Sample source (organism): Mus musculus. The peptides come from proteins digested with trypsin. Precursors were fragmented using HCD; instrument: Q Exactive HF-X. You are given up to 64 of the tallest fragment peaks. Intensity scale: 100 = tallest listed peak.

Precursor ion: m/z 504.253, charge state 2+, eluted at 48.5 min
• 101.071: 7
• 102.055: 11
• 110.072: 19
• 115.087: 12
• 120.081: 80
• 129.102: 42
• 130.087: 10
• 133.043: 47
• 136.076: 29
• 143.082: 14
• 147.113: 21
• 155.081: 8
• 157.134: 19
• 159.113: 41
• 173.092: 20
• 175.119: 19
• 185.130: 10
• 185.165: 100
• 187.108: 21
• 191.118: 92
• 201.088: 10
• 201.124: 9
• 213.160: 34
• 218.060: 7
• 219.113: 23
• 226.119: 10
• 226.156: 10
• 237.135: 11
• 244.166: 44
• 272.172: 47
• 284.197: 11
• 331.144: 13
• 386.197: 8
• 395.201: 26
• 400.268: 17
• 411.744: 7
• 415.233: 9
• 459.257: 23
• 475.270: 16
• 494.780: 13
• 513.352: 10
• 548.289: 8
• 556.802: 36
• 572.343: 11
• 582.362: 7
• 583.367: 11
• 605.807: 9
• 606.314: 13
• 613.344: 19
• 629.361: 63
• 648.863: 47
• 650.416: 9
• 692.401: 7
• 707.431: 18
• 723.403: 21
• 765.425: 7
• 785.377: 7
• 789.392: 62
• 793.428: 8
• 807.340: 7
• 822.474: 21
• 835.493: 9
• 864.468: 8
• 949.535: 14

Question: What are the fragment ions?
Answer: 147.113 = y1 +K | 244.166 = y2 +P | 459.257 = y4 +SQ | 572.343 = y5 +L | 629.361 = y6 +G | 789.392 = y7 +C[Carbamidomethyl] | 395.201 = y7²⁺ | 219.113 = b2 +AF | 129.102 = y1-H2O | 130.087 = y1-NH3 | 226.156 = y2-H2O | 386.197 = y7-H2O²⁺ | 191.118 = a2 | 331.144 = int C[Carbamidomethyl]GL | 101.071 = imm. Q | 120.081 = imm. F | 133.043 = imm. C(cam)

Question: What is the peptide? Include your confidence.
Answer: AFC[Carbamidomethyl]GLSQPK (99%)
Likely also present: LVALYNQGHIKPR/3 at m/z 503.63, with 175.119 = y1 | 213.160 = b2 | 272.172 = y2 | 284.197 = b3 | 400.268 = y3 | 513.352 = y4 | 707.431 = y6 | 835.493 = y7 | 949.535 = y8